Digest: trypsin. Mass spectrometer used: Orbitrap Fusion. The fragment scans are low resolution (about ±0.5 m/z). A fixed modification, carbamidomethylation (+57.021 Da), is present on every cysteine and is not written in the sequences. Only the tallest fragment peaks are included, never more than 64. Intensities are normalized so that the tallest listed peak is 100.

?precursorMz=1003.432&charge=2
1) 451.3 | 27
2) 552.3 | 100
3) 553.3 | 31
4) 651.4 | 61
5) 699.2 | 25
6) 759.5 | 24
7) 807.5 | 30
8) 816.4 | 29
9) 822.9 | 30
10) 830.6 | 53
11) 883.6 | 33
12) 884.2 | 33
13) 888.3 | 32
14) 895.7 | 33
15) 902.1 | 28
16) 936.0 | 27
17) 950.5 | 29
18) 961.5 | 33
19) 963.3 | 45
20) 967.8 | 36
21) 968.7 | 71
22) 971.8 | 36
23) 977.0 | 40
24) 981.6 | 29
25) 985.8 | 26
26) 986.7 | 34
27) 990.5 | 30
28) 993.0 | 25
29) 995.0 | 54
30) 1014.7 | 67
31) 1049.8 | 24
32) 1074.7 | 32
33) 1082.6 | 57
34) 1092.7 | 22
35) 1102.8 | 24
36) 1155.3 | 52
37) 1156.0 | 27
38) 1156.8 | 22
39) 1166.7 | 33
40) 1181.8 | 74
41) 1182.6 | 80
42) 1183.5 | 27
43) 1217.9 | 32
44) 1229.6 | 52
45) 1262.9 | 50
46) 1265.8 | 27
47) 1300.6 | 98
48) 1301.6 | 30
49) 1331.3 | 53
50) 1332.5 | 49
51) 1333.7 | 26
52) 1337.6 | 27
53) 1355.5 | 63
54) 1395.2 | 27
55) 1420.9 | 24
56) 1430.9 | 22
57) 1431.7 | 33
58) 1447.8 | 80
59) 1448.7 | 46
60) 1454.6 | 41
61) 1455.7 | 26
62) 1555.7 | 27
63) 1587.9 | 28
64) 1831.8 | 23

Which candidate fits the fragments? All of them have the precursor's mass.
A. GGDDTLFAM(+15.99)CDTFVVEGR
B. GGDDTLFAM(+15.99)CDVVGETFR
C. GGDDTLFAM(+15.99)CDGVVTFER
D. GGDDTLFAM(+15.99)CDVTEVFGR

Pick C, GGDDTLFAM(+15.99)CDGVVTFER.

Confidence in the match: 99%
Explained peaks: 451.3 y3 | 552.3 y4 | 553.3 y4+i | 651.4 y5 | 759.5 b8-H2O | 807.5 y7 | 1082.6 y9 | 1229.6 y10 | 1300.6 y11 | 1301.6 y11+i | 1337.6 b13-H2O | 1355.5 b13 | 1447.8 y12 | 1448.7 y12+i | 1454.6 b14 | 1455.7 b14+i | 1555.7 b15 | 1831.8 b17